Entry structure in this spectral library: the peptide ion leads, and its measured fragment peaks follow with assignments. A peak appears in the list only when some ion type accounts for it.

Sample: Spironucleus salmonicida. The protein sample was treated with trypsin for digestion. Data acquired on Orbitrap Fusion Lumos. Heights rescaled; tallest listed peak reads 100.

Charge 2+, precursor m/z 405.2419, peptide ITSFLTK
696.389	100 <y6>
595.342	59 <y5>
248.159	34 <y2>
187.143	26 <a2>
361.243	20 <y3>
508.310	15 <y4>
215.138	14 <b2>
318.143	14 <internal TSF-H2O>
678.382	13 <y6-H2O>
336.153	12 <internal TSF>
449.238	10 <b4>
120.080	8 <immonium F>
230.149	8 <y2-H2O>
348.190	8 <internal SFL>
147.112	7 <y1>
129.102	6 <y1-H2O>
577.332	6 <y5-H2O>
197.128	5 <b2-H2O>
431.227	5 <b4-H2O>
421.243	4 <a4>
Match confidence: 0.99

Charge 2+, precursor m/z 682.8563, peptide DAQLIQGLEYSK
315.129	100 <b3>
937.496	88 <y8>
696.355	66 <y6>
428.213	60 <b4>
807.388	54 <y7-NH3>
824.412	50 <y7>
1050.583	48 <y9>
397.208	35 <y3>
526.249	28 <y4>
187.071	27 <b2>
159.076	26 <a2>
580.816	24 <y10-H2O 2+>
806.402	22 <y7-H2O>
242.149	13 <internal QL>
214.154	12 <internal QL-CO>
299.170	7 <internal IQG>
147.112	7 <y1>
508.240	7 <y4-H2O>
541.296	6 <b5>
411.185	6 <b4-NH3>
410.202	5 <b4-H2O>
297.118	5 <b3-H2O>
639.333	5 <y5>
513.304	4 <a5>
186.087	4 <internal QG>
300.155	4 <internal GLE>
234.144	3 <y2>
200.102	3 <internal AQ>
Match confidence: 0.99

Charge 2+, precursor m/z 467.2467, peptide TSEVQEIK
745.408	100 <y6>
616.365	53 <y5>
832.440	49 <y7>
161.092	47 <a2>
517.298	29 <y4>
189.087	29 <b2>
129.102	29 <y1-H2O>
228.134	22 <internal VQ>
147.113	22 <y1>
357.176	22 <internal EVQ>
260.196	21 <y2>
171.076	16 <b2-H2O>
727.398	16 <y6-H2O>
339.165	15 <internal EVQ-H2O>
258.108	14 <internal QE>
500.272	14 <y4-NH3>
300.118	14 <b3-H2O>
389.239	14 <y3>
371.228	14 <y3-H2O>
217.082	13 <internal SE>
486.219	13 <internal EVQE>
499.287	12 <y4-H2O>
130.086	11 <y1-NH3>
814.426	6 <y7-H2O>
318.128	5 <b3>
Match confidence: 0.99